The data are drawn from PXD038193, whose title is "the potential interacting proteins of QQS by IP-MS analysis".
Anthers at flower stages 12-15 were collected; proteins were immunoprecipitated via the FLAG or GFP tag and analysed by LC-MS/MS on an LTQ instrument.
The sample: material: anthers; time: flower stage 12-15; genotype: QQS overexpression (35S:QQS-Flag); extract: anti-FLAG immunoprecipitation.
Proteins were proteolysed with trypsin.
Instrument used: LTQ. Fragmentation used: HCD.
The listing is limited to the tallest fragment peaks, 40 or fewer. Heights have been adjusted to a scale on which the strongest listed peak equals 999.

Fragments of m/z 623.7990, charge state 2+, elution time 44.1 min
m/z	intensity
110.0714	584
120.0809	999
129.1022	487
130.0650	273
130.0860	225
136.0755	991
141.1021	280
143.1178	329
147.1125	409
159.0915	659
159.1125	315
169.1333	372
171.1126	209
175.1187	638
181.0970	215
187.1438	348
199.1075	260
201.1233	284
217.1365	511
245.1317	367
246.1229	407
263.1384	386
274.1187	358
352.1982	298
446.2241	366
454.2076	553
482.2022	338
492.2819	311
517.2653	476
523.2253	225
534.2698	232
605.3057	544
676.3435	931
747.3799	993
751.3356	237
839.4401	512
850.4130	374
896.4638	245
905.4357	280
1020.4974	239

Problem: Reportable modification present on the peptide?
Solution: Nope.

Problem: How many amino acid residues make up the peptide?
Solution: Peptide length = 11 residues.

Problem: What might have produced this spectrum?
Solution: EPSWAAAMLDR, 99%

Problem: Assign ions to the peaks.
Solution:
- imm. W, 159.0915
- y1, 175.1187
- a2, 199.1075
- b4-H2O, 482.2022
- y4, 534.2698
- y5, 605.3057
- y6, 676.3435
- y7, 747.3799
- y9, 1020.4974

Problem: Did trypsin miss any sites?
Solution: It has none.

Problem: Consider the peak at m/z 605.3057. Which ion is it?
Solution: The peak at m/z 605.3057 is the ion y5, which here means the last 5 residues (AMLDR), charge 1+.

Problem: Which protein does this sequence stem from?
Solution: beta-galactosidase (AT9943_LOCUS13609, A0A7G2EWN3), residues 525 to 535 (shared; other genes: 3).

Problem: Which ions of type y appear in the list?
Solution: y1, y4, y5, y6, y7 and y9.